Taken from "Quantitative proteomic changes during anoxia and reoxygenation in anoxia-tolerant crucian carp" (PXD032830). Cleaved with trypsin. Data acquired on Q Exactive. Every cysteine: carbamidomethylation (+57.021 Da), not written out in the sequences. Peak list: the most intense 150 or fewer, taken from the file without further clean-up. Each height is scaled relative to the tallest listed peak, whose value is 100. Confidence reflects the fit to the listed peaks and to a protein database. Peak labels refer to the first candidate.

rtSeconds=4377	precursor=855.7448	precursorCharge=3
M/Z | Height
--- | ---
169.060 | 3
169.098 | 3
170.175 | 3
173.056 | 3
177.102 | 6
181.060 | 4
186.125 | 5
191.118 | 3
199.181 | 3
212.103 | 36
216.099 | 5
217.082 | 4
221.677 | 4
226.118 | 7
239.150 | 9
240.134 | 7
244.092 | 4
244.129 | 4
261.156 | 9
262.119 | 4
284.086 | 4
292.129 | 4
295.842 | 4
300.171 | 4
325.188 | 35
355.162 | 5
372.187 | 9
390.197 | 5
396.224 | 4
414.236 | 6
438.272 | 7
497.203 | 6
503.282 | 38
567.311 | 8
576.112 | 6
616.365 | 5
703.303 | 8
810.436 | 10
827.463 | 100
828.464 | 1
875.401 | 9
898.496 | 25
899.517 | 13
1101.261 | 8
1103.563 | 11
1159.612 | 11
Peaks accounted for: {"261.156": "y2 +NK", "390.197": "y3 +E", "503.282": "y4 +L", "616.365": "y5 +I", "827.463": "y7 +PN", "414.236": "y7++", "898.496": "y8 +A", "1159.612": "y11 +GGF", "244.129": "y2-NH3", "372.187": "y3-H2O", "300.171": "y5-NH3++", "810.436": "y7-NH3", "239.150": "b2-H2O", "240.134": "b2-NH3", "703.303": "b6-NH3", "169.098": "int. AP", "173.056": "int. GD", "212.103": "int. PN", "216.099": "int. TN", "244.092": "int. QD", "262.119": "int. GGF", "325.188": "int. PNI", "396.224": "int. APNI", "438.272": "int. PNIL", "567.311": "int. PNILE", "828.464": "y7 M+1"}
Shortlist:
1. QKYGQDATNVGDEGGFAPNILENK - good
Mods: none; Formula: C110H169N31O40; Precursor error: -0.7 ppm; Share of listed intensity explained: 77%; Bonds covered: 7 of 23; Observed mass: 2564.213 Da